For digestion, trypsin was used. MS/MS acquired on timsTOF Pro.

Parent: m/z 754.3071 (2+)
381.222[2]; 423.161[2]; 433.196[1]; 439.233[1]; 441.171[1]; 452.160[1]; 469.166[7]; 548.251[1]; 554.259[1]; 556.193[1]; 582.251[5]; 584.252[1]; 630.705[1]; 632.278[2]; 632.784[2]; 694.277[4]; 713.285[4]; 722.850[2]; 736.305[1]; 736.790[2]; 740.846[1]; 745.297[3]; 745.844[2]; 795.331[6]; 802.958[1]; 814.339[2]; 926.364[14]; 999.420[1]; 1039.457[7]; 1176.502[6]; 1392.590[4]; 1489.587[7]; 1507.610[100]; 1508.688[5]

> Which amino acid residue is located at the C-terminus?
Arginine [R].

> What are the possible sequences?
1) DESHLMTC[Carbamidomethyl]TEER	high, 99%

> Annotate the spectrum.
433.196  y3
441.171  a4
469.166  b4
554.259  a5
582.251  b5
632.278  y10^2
632.784  y10^2 M+1
694.277  y5
713.285  b6
745.297  prec-H2O^2
795.331  y6
814.339  b7
926.364  y7
1039.457  y8
1176.502  y9
1392.590  y11
1507.610  prec

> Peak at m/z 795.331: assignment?
Assignment for m/z 795.331: y6, i.e. the last 6 residues (TCTEER), charge 1+.

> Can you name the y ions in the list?
y3, y5, y6, y7, y8, y9, y10 and y11.